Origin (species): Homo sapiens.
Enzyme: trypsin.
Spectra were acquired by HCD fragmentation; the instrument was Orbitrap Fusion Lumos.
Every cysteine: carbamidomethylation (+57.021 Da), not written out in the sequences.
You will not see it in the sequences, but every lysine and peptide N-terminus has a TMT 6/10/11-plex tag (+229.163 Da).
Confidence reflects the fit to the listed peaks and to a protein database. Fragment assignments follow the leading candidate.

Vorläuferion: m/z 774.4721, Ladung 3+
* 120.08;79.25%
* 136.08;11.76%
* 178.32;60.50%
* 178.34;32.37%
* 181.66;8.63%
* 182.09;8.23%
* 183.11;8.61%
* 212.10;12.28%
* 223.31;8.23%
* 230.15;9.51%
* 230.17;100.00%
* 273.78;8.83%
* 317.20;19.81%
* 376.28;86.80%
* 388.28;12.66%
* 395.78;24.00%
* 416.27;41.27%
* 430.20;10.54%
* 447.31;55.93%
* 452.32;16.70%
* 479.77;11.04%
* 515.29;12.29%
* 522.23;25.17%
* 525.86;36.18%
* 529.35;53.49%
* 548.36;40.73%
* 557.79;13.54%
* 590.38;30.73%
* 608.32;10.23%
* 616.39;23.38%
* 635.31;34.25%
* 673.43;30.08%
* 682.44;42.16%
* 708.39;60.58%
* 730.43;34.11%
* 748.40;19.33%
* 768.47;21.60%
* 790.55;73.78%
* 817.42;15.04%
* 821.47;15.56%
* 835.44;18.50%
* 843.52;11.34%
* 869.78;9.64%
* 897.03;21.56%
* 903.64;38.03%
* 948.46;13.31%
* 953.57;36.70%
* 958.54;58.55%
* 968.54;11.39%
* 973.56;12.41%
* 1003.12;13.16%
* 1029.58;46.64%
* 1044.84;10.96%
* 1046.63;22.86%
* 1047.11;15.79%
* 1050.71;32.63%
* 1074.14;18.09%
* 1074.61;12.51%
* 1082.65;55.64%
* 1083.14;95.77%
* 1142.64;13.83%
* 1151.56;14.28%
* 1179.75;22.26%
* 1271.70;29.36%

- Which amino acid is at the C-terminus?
  K, that is, lysine.

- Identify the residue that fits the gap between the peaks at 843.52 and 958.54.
  The gap amounts to 115.02; the matching residue is aspartate (D) at residue mass 115.03.

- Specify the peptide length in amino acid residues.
  16 residues in total.

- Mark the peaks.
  {"Imm-F": 120.08, "intact tag": 230.17, "b1+": 317.20, "y1+": 376.28, "a2+": 388.28, "y3++": 395.78, "b2+": 416.27, "y4++": 452.32, "y5++": 525.86, "b3+": 529.35, "y6++": 590.38, "b4+": 616.39, "y8-H2O++": 673.43, "y8++": 682.44, "b6+": 730.43, "parent-H2O+++": 768.47, "y3+": 790.55, "b7+": 843.52, "y13++": 897.03, "y4+": 903.64, "y14++": 953.57, "b8+": 958.54, "b15++": 973.56, "y15++": 1003.12, "b9+": 1029.58, "y5+": 1050.71, "y6+": 1179.75, "b11+": 1271.70}

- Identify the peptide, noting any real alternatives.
  SVISGGLDALEFIGKK
ID confidence: 0.99